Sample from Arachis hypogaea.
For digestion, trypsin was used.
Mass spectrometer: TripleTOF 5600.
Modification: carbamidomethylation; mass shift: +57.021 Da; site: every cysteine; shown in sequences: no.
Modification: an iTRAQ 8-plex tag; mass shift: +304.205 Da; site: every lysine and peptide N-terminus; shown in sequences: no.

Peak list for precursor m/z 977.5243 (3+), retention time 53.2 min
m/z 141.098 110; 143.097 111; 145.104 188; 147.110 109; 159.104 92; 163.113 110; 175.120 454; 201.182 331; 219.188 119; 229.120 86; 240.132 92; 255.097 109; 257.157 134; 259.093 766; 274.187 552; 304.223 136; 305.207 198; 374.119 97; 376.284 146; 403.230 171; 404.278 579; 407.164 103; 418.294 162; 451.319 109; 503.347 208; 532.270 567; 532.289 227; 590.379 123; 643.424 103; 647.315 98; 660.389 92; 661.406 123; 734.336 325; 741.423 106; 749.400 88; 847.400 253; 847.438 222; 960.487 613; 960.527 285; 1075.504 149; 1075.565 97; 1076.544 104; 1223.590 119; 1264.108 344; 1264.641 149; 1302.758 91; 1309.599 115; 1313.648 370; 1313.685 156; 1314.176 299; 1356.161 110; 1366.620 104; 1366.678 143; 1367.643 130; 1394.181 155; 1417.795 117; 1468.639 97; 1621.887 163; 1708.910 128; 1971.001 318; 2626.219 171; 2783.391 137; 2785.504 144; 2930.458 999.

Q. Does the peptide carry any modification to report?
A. No.

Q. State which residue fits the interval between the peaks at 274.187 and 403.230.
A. The spacing comes out at 129.043. That corresponds to glutamate (E), residue mass 129.043.

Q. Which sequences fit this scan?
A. VVSALRDEGVSFGSFDILSDEEVR
Assignment confidence: near certain

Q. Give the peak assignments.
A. y1 (175.120), internal-DI (229.120), y2-17 (257.157), internal-EE (259.093), y2 (274.187), internal-DEE (374.119), a1 (376.284), y3 (403.230), b1 (404.278), b2 (503.347), y4 (532.270), b3 (590.379), b4 (661.406), y6 (734.336), y7 (847.400), y8 (960.487), y23^2+ (1264.108), b21^2+ (1264.641), b11 (1417.795), b13 (1621.887), b14 (1708.910), b16 (1971.001)

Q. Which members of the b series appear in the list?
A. b1, b2, b3, b4, b11, b13, b14, b16 and b21.

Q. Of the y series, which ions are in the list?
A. y1, y2, y3, y4, y6, y7, y8 and y23.

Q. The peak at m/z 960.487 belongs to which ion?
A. The ion observed at m/z 960.487 is y8. It represents the last 8 residues (ILSDEEVR), charge 1+.

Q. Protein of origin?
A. Thioredoxin domain-containing protein (Ahy_B03g063225, A0A444ZWJ4), residues 425 to 448.